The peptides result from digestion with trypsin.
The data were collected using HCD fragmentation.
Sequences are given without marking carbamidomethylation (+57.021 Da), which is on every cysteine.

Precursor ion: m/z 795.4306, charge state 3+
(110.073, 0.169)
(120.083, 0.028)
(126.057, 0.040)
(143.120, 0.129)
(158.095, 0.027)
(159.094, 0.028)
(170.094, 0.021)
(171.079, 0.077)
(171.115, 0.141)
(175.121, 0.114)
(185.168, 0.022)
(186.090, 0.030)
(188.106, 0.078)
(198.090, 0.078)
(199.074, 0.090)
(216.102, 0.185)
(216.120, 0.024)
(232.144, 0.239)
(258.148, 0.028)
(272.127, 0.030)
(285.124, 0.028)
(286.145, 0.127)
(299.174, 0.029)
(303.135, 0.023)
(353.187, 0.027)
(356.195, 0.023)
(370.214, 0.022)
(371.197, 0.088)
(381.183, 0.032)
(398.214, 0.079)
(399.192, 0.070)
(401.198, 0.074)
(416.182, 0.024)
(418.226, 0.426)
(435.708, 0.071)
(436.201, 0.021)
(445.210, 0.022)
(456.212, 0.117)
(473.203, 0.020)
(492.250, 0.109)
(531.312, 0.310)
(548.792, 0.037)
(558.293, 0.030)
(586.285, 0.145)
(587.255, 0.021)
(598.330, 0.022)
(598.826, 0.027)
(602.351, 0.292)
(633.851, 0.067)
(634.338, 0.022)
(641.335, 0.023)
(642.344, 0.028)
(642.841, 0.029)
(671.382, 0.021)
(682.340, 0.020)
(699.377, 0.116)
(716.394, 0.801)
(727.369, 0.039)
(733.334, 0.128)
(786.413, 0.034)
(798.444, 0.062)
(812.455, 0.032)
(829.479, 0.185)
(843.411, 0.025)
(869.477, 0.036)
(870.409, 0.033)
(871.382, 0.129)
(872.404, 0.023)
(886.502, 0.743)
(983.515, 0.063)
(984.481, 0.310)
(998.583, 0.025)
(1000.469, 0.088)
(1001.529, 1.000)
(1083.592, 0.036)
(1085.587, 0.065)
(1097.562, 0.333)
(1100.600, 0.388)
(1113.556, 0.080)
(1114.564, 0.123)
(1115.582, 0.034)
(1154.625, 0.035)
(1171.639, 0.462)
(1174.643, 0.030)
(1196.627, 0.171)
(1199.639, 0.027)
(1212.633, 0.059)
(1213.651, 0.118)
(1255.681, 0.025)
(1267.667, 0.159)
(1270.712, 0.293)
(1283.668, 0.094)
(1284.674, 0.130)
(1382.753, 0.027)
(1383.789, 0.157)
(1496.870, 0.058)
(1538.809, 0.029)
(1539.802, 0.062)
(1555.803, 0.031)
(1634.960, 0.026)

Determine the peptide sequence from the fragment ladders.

The precursor at m/z 795.4306, charge 3+, has a neutral mass of 2383.270 Da.

The y series is read from the C-terminus and starts from water plus a proton (19.018):
y1 175.121: +156.103 = R
y2 232.144: +57.023 = G
y3 418.226: +186.082 = W
y4 531.312: +113.086 = L/I
y5 602.351: +71.039 = A
y6 716.394: +114.043 = N
y7 829.479: +113.085 = L/I
y8 886.502: +57.023 = G
y9 1001.529: +115.027 = D
y10 1100.600: +99.071 = V
y11 1171.639: +71.039 = A
y12 1270.712: +99.073 = V
y13 1383.789: +113.077 = L/I
y14 1496.870: +113.081 = L/I
From the final y ion to the full peptide (MH+): 887.41 = a gap, left open

b-ion ladder, read starting at the N-terminus, from a single proton (1.007):
b2 216.102: +215.095 = a gap, perhaps N + T, or Q + S
b3 303.135: +87.033 = S
b ion 1213.651: +910.516 = a gap, left open
b ion 1555.803: +342.152 = a gap, left open

Across the two ladders, b 303.135 to the complement of y 1496.870: 585.28 = a gap, left open

Sequence with mass gaps: [215.095]S[585.28]LLVAVDGLNALWGR. Each L may be isoleucine.

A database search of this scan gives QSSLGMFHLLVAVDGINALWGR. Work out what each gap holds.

Gap 215.095 -> QS (215.091)
Gap 585.28 -> LGMFH (585.273)
Calculated mass 2383.247 Da; observed 2383.270 Da.

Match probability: 0.99
Assigned peaks: 110.073: imm. H, 120.083: imm. F, 143.120: int. LG-CO, 158.095: y1-NH3, 159.094: imm. W, 171.115: int. LG, 175.121: y1, 186.090: int. NA, 188.106: a2, 198.090: b2-H2O, 199.074: b2-NH3, 216.102: b2, 232.144: y2, 258.148: int. SLG, 272.127: int. VDG, 285.124: b3-H2O, 286.145: int. AVD, 299.174: int. INA, 303.135: b3, 356.195: int. GINA, 398.214: b4-H2O, 399.192: b4-NH3, 401.198: y3-NH3, 416.182: int. MFH, 418.226: y3, 435.708: b8-H2O++, 436.201: b8-NH3++, 456.212: b5-NH3, 473.203: int. GMFH, 492.250: b9-H2O++, 531.312: y4, 548.792: b10-H2O++, 587.255: b6-NH3, 598.330: b11-H2O++, 598.826: b11-NH3++, 602.351: y5, 633.851: b12-H2O++, 634.338: b12-NH3++, 642.841: b12++, 699.377: y6-NH3, 716.394: y6, 733.334: b7-H2O, 812.455: y7-NH3, 829.479: y7, 869.477: y8-NH3, 870.409: b8-H2O, 871.382: b8-NH3, 886.502: y8, 983.515: y9-H2O, 984.481: b9-NH3, 1001.529: y9, 1083.592: y10-NH3, 1097.562: b10-NH3, 1100.600: y10, 1154.625: y11-NH3, 1171.639: y11, 1196.627: b11-NH3, 1213.651: b11, 1267.667: b12-NH3, 1270.712: y12, 1383.789: y13, 1496.870: y14, 1538.809: b15-NH3, 1555.803: b15